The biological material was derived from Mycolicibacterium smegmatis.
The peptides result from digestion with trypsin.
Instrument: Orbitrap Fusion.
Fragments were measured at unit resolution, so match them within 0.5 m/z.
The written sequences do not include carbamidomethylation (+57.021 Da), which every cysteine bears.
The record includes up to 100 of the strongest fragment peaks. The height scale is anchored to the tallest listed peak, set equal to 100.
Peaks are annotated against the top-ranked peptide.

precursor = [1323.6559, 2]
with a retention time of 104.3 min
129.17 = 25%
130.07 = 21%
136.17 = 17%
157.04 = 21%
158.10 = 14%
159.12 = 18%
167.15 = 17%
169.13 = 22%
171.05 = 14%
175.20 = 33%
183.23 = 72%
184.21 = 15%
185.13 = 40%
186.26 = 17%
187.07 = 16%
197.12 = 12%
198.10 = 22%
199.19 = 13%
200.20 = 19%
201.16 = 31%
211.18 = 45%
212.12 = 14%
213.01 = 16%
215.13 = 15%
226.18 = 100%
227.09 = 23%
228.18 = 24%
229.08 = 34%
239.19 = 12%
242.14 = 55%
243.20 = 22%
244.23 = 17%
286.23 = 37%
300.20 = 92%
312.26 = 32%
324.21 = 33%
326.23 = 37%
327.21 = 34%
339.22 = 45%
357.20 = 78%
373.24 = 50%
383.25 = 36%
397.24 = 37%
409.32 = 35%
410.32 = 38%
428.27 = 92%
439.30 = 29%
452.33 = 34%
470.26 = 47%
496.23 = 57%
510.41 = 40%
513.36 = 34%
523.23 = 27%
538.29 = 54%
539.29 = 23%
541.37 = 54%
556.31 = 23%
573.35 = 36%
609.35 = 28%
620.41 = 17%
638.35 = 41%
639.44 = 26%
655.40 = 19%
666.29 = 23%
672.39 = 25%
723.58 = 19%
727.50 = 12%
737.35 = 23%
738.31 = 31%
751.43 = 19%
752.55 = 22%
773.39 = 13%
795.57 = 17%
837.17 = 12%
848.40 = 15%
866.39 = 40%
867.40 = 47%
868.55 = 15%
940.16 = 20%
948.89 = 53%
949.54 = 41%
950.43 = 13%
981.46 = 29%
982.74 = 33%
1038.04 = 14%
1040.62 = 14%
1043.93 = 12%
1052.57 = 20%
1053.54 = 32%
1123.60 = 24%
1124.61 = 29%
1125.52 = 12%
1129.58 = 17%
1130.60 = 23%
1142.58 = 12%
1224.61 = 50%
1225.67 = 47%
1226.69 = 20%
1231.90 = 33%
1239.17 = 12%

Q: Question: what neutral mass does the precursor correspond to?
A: From (m/z − 1.00728) × 2 we get 2645.297 Da.

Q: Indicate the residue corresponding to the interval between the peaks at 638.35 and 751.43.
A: The gap comes to 113.08. The residue that fits is leucine or isoleucine (L/I), residue mass 113.08.

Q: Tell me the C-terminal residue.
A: Arginine, written R.

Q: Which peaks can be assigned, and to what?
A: y1-H2O or a2 at 157.04 | b2-H2O at 167.15 | y1 at 175.20 | b2 at 185.13 | b3 at 300.20 | y3 at 409.32 | b5-H2O at 452.33 | b5 at 470.26 | a6 at 513.36 | b6-H2O at 523.23 | y4 at 538.29 | y4 13C at 539.29 | b6 at 541.37 | b7-H2O at 620.41 | b7 at 638.35 | y5 at 666.29 | y6 at 737.35 | b8 at 751.43 | b9 or y7-H2O at 848.40 | y7 at 866.39 | y8 at 981.46 | y9 at 1052.57 | y19++ at 1053.54 | b11 or y10 at 1123.60 | y11 at 1224.61 | y11 13C at 1225.67 | y23++ at 1231.90

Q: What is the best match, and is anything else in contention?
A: LADLGAPIPQFAEVTAADEAQEFSR, probability 99%